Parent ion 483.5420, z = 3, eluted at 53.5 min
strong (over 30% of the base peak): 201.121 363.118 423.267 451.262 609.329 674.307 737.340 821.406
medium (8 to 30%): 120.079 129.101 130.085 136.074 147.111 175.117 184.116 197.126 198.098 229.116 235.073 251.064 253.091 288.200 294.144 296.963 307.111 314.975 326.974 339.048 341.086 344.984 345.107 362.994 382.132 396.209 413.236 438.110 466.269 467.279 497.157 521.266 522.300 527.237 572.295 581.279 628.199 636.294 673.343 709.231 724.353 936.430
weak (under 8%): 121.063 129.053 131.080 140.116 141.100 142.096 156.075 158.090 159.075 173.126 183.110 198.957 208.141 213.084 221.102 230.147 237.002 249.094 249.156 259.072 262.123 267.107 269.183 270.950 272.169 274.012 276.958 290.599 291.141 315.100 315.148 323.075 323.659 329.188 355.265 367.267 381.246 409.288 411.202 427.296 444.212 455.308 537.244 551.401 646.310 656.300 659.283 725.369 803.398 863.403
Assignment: MDEHDPDSAYLR
Conf.: 99%
Calculated mass: 1447.6038 Da
Share of listed intensity explained: 25%
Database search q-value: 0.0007
Peaks accounted for:
| m/z | ion |
|---|---|
| 175.117 | y1 |
| 288.200 | y2 |
| 451.262 | y3 |
| 522.300 | y4 |
| 609.329 | y5 |
| 724.353 | y6 |
| 821.406 | y7 |
| 411.202 | y7++ |
| 936.430 | y8 |
| 537.244 | y9++ |
| 659.283 | y11++ |
| 628.199 | b5 |
| 158.090 | y1-NH3 |
| 803.398 | y7-H2O |
| 382.132 | internal DEH |
| 497.157 | internal DEHD |
| 136.074 | immonium Y |

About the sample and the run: RNA-centric pull-down of plant proteins with RNA fragment baits; proteomic LC-MS/MS on an Orbitrap Exploris 480. Conditions of this sample: organism: Nicotiana benthamiana. Digestion enzyme: trypsin. The instrument in this experiment was Orbitrap Exploris 480; ions were fragmented by HCD.